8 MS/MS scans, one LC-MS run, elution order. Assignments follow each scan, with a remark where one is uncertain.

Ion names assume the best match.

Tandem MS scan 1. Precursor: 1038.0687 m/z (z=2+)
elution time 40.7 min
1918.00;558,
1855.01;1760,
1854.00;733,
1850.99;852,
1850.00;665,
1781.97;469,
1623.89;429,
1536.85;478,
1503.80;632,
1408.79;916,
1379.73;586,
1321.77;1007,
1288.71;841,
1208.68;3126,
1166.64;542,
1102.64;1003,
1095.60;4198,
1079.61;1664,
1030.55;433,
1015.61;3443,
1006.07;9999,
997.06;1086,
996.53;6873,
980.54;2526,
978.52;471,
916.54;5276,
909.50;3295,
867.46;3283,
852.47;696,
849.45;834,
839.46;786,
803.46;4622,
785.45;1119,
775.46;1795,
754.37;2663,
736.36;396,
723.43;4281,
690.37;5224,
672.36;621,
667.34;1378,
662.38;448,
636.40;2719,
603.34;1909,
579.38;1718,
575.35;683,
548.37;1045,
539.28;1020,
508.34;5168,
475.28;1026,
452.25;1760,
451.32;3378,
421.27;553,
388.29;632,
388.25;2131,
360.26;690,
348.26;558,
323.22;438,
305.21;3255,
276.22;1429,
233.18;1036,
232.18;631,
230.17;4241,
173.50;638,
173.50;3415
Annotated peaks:
- y1+ +K[TMTpro], 451.32
- y2+ +G, 508.34
- y3+ +A, 579.38
- y4+ +G, 636.40
- y5+ +S, 723.43
- y6+ +E, 852.47
- y7+ +G, 909.50
- y8+ +S, 996.53
- y9+ +V, 1095.60
- y10+ +I, 1208.68
- y11+ +I, 1321.77
- y12+ +S, 1408.79
- y13+ +Q, 1536.85
- y14+ +S, 1623.89
- b1+ +[TMTpro]-M[Oxidation], 452.25
- b2+ +S, 539.28
- b3+ +Q, 667.34
- b4+ +S, 754.37
- b5+ +I, 867.46
- b6+ +I, 980.54
- b7+ +V, 1079.61
- b8+ +S, 1166.64
- y8-H2O+, 978.52
- b2-CH4SO+, 475.28
- b3-CH4SO+, 603.34
- b4-CH4SO+, 690.37
- b4-H2O+, 736.36
- b5-CH4SO+, 803.46
- b5-H2O+, 849.45
- b6-CH4SO+, 916.54
- b7-CH4SO+, 1015.61
- b8-CH4SO+, 1102.64
- b10-CH4SO+, 1288.71
- b13-CH4SO+, 1503.80
- a5+, 839.46
- precursor-CH4SO++, 1006.07
- cleaved tag, 305.21
Proposed peptide: [TMTpro]-M[Oxidation]SQSIIVSGESGAGK[TMTpro]
Probability: 99%
Lower-ranked matches: -
Chemical formula: C75[13C]14H153N19[15N]4O30S
Cleavages seen: 14 of 14

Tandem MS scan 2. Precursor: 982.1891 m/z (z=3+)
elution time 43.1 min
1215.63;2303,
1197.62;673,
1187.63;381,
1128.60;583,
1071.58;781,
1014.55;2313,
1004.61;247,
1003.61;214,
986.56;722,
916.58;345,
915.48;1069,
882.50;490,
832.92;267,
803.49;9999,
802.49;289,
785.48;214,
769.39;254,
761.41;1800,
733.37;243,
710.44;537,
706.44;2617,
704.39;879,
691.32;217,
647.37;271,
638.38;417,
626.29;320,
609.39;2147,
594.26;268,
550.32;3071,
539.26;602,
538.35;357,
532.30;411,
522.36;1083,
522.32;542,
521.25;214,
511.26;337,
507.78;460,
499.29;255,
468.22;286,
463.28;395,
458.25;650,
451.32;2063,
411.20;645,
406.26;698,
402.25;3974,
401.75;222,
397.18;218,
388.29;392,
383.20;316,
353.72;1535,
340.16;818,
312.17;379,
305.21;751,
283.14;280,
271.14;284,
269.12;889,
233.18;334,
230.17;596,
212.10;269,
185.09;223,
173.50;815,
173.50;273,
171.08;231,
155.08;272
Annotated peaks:
- y1+ +K[TMTpro], 451.32
- y2+ +A, 522.36
- y3+ +S, 609.39
- y4+ +P, 706.44
- y4++, 353.72
- y5+ +P, 803.49
- y5++, 402.25
- y6+ +L, 916.58
- y7+ +S, 1003.61
- b1+ +[TMTpro]-T, 406.26
- b2+ +G, 463.28
- b3+ +S, 550.32
- b4+ +P, 647.37
- b5+ +G, 704.39
- b6+ +G, 761.41
- b8+ +PG, 915.48
- b9+ +V, 1014.55
- b10+ +G, 1071.58
- b11+ +G, 1128.60
- b12+ +S, 1215.63
- y5-H2O+, 785.48
- b3-H2O+, 532.30
- b12-H2O+, 1197.62
- a3+, 522.32
- a9+, 986.56
- a12+, 1187.63
- int. PG, 155.08
- int. SP, 185.09
- int. PGG, 212.10
- int. GGPG, 269.12
- int. GVGG, 271.14
- int. PGGGA, 340.16
- int. PGGGAA, 411.20
- cleaved tag, 305.21
- y7+ isotope, 1004.61
Proposed peptide: [TMTpro]-TGSPGGPGVGGSPGGGAAGASTSLPPSAK[TMTpro]
Probability: 99%
Lower-ranked matches: -
Chemical formula: C113[13C]14H208N32[15N]4O43
Cleavages seen: 18 of 28

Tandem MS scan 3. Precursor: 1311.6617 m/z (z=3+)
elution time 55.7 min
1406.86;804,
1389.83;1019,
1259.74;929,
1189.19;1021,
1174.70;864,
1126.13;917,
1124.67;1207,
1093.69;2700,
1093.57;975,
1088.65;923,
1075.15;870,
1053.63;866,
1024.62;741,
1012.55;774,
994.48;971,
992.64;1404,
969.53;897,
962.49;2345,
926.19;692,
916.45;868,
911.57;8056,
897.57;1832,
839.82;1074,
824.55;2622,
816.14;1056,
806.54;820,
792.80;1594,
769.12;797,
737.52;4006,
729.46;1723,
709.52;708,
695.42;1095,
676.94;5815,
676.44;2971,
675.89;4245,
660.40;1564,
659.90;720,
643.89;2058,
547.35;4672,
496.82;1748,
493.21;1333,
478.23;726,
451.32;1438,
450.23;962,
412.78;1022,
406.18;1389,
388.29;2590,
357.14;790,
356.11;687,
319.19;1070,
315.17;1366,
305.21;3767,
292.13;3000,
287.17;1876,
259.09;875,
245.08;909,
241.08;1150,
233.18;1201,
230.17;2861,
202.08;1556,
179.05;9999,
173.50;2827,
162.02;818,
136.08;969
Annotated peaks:
- y1+ +C[Carbamidomethyl], 179.05
- y2+ +L, 292.13
- y4+ +GG, 406.18
- y5+ +S, 493.21
- b1+ +[TMTpro]-K[TMTpro], 737.52
- b2+ +S, 824.55
- b2++, 412.78
- b4+ +PA, 992.64
- b4++, 496.82
- b5+ +T, 1093.69
- b5++, 547.35
- b7++ +PQ, 659.90
- b8+ +A, 1389.83
- b8++, 695.42
- b9++ +K[TMTpro], 911.57
- b11++ +PE, 1024.62
- b13++ +GA, 1088.65
- b2-H2O+, 806.54
- a1+, 709.52
- int. SGG, 202.08
- int. EE-H2O, 241.08
- int. ED, 245.08
- int. EE, 259.09
- int. SGGL, 315.17
- int. PQAK[TMTpro], 729.46
- Y immonium, 136.08
- cleaved tag, 305.21
Proposed peptide: [TMTpro]-K[TMTpro]SPATPQAK[TMTpro]PEGAAGAAAEEEEDEYSGGLC[Carbamidomethyl]
Probability: 90%
Lower-ranked matches: -
Chemical formula: C149[13C]21H269N37[15N]6O60S
Cleavages seen: 13 of 29

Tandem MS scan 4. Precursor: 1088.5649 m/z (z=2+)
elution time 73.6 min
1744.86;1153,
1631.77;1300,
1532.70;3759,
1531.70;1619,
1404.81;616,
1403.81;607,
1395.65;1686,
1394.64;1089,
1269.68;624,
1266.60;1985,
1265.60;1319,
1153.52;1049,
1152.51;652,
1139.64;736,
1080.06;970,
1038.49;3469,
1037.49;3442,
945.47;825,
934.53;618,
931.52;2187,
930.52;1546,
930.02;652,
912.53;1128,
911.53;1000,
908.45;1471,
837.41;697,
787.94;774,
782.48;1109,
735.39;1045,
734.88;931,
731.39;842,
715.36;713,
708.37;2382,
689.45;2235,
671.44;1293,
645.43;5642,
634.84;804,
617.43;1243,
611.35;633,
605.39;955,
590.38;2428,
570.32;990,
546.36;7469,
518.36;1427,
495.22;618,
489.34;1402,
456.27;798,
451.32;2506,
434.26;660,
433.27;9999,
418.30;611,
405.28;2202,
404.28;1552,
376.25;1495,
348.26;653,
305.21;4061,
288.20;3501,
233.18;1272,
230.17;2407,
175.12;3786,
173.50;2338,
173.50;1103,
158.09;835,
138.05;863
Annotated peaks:
- y1+ +R, 175.12
- y2+ +I, 288.20
- y5+ +YQE, 708.37
- y6+ +E, 837.41
- y7+ +A, 908.45
- y8+ +E, 1037.49
- y9+ +D, 1152.51
- y10+ +L, 1265.60
- y11+ +E, 1394.64
- y12+ +H, 1531.70
- b1+ +[TMTpro]-Q, 433.27
- b2+ +L, 546.36
- b3+ +V, 645.43
- b4+ +H, 782.48
- b5+ +E, 911.53
- b7+ +LD, 1139.64
- b7++, 570.32
- b8++ +E, 634.84
- b10++ +AE, 734.88
- y1-NH3+, 158.09
- a1+, 405.28
- a2+, 518.36
- a3+, 617.43
- precursor-NH3++, 1080.06
- int. HELD, 495.22
- cleaved tag, 305.21
- b10++ isotope, 735.39
- b5+ isotope, 912.53
- y8+ isotope, 1038.49
- y10+ isotope, 1266.60
- y11+ isotope, 1395.65
Proposed peptide: [TMTpro]-QLVHELDEAEYQEIR
Probability: 99%
Lower-ranked matches: -
Chemical formula: C89[13C]7H151N23[15N]2O32
Cleavages seen: 12 of 14

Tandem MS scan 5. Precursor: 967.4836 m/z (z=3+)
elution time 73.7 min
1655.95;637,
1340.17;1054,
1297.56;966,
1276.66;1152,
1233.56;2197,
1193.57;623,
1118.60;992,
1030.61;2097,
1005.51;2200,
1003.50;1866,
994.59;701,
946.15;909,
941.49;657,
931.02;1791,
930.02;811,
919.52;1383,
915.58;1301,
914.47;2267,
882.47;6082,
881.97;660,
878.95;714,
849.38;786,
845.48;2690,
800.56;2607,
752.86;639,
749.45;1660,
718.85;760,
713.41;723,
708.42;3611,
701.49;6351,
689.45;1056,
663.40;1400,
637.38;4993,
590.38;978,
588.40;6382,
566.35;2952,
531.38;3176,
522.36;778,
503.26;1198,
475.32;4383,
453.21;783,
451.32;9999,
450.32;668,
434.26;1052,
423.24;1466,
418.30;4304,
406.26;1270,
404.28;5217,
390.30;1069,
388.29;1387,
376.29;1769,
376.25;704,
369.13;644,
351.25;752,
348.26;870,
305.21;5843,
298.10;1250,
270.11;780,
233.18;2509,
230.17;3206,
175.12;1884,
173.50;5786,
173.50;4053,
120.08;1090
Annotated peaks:
- y1+ +K[TMTpro], 451.32
- y2+ +D, 566.35
- y3+ +A, 637.38
- y4+ +A, 708.42
- y5+ +H, 845.48
- y5++, 423.24
- y6+ +C[Carbamidomethyl], 1005.51
- y6++, 503.26
- y7+ +I, 1118.60
- y9+ +GT, 1276.66
- y10++ +C[Carbamidomethyl], 718.85
- b1+ +[TMTpro]-V, 404.28
- b2+ +A, 475.32
- b3+ +I, 588.40
- b4+ +L, 701.49
- b5+ +V, 800.56
- b6+ +D, 915.58
- b7+ +D, 1030.61
- a1+, 376.29
- precursor-CH4SO+++, 946.15
- int. C[Carbamidomethyl]H, 298.10
- int. C[Carbamidomethyl]HA, 369.13
- cleaved tag, 305.21
Proposed peptide: [TMTpro]-VAILVDDM[Oxidation]ADTC[Carbamidomethyl]GTIC[Carbamidomethyl]HAADK[TMTpro]
Probability: 99%
Lower-ranked matches: -
Chemical formula: C109[13C]14H204N28[15N]4O41S3
Cleavages seen: 16 of 20

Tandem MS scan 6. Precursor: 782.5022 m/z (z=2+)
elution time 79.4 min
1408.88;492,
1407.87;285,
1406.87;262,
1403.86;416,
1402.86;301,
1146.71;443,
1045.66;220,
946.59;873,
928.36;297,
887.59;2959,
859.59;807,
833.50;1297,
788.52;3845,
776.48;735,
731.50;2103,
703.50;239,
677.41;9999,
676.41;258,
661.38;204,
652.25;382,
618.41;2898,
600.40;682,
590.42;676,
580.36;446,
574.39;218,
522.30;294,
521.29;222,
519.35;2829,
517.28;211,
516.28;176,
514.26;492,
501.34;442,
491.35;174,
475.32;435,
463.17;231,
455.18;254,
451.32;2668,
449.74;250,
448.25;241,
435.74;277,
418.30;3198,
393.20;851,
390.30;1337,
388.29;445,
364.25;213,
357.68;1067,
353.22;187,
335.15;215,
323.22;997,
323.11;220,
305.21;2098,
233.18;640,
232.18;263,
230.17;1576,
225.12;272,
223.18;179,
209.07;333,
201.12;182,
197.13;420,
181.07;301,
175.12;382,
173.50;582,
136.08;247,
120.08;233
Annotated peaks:
- y1+ +K[TMTpro], 451.32
- y2+ +E, 580.36
- y3+ +P, 677.41
- y7+, 1146.71
- b1+ +[TMTpro]-L, 418.30
- b3+ +IS, 618.41
- b4+ +L, 731.50
- b3-H2O+, 600.40
- a1+, 390.30
- a3+, 590.42
- a4+, 703.50
- int. IS, 201.12
- cleaved tag, 305.21
Proposed peptide: [TMTpro]-LISLRPEK[TMTpro]
Probability: 65%
Lower-ranked matches: -

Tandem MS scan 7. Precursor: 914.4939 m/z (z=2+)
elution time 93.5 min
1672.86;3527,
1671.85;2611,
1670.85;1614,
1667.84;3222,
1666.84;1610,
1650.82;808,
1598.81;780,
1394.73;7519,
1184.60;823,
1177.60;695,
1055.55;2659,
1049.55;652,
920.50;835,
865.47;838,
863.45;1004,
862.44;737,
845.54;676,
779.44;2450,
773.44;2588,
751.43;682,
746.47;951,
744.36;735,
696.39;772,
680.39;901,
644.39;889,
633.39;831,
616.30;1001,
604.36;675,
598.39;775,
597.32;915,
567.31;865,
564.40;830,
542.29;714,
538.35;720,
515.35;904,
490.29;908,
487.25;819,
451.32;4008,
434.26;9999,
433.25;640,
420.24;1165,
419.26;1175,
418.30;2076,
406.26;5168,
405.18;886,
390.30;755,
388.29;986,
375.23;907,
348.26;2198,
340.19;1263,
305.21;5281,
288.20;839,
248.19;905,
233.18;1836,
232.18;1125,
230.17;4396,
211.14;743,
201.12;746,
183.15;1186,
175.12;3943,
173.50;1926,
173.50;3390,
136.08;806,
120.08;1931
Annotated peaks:
- y1+ +R, 175.12
- y2+ +L, 288.20
- y3+ +S, 375.23
- y6+ +QYL, 779.44
- y8+ +FE, 1055.55
- y9+ +E, 1184.60
- y11+ +PL, 1394.73
- b1+ +[TMTpro]-E, 434.26
- b3+ +PL, 644.39
- b4+ +E, 773.44
- b5+ +F, 920.50
- b6+ +E, 1049.55
- b7+ +Q, 1177.60
- a1+, 406.26
- int. PLE, 340.19
- int. FEQ, 405.18
- int. PLEF, 487.25
- int. PLEFE, 616.30
- int. PLEFEQ, 744.36
- F immonium, 120.08
- Y immonium, 136.08
- cleaved tag, 305.21
Proposed peptide: [TMTpro]-EPLEFEQYLSLR
Probability: 99%
Lower-ranked matches: -
Chemical formula: C78[13C]7H131N17[15N]2O25
Cleavages seen: 9 of 11

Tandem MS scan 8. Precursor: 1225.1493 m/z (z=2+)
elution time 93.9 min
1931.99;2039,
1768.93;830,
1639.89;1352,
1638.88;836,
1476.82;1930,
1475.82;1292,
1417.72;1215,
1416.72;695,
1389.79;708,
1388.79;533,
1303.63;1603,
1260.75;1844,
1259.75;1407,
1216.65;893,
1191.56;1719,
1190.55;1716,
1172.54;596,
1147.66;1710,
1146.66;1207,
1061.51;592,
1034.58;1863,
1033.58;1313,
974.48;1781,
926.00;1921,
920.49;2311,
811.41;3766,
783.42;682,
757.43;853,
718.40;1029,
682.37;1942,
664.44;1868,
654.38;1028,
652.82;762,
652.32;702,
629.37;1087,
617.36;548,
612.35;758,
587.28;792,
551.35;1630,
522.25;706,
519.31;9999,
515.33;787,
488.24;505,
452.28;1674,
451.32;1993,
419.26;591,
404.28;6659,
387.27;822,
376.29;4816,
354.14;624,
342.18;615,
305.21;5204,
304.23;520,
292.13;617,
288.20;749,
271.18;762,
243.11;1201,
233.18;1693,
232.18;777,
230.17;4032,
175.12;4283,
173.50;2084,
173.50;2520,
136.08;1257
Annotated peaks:
- y1+ +R, 175.12
- y2+ +L, 288.20
- y3+ +V, 387.27
- y4+ +Q, 515.33
- y5+ +N, 629.37
- y6+ +Q, 757.43
- y7+ +Y, 920.49
- y8+ +L, 1033.58
- y9+ +L, 1146.66
- y10+ +L, 1259.75
- y11+ +E, 1388.79
- y12+ +S, 1475.82
- y13+ +Y, 1638.88
- b1+ +[TMTpro]-V, 404.28
- b2+ +D, 519.31
- b3+ +Y, 682.37
- b4+ +E, 811.41
- b5+ +Y, 974.48
- b6+ +S, 1061.51
- b7+ +E, 1190.55
- b8+ +L, 1303.63
- b9+ +L, 1416.72
- y2-NH3+, 271.18
- y5-NH3+, 612.35
- b7-H2O+, 1172.54
- a1+, 376.29
- a3+, 654.38
- a4+, 783.42
- precursor-NH3++, 1216.65
- int. QN, 243.11
- int. YQ, 292.13
- int. NQV, 342.18
- Y immonium, 136.08
- cleaved tag, 305.21
- y9+ isotope, 1147.66
- b7+ isotope, 1191.56
- y10+ isotope, 1260.75
- y11+ isotope, 1389.79
- y12+ isotope, 1476.82
- y13+ isotope, 1639.89
Proposed peptide: [TMTpro]-VDYEYSELLLYQNQVLR
Probability: 99%
Lower-ranked matches: -
Chemical formula: C106[13C]7H174N24[15N]2O34
Cleavages seen: 16 of 16

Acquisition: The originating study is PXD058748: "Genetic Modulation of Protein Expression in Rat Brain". The sample comes from Rattus norvegicus. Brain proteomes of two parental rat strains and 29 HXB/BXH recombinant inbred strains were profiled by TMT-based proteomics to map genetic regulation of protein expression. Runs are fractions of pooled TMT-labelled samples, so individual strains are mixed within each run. The sample: material: whole brain. Digestion protease: trypsin. Mass spectrometer: Orbitrap Fusion. Fragmentation method: HCD.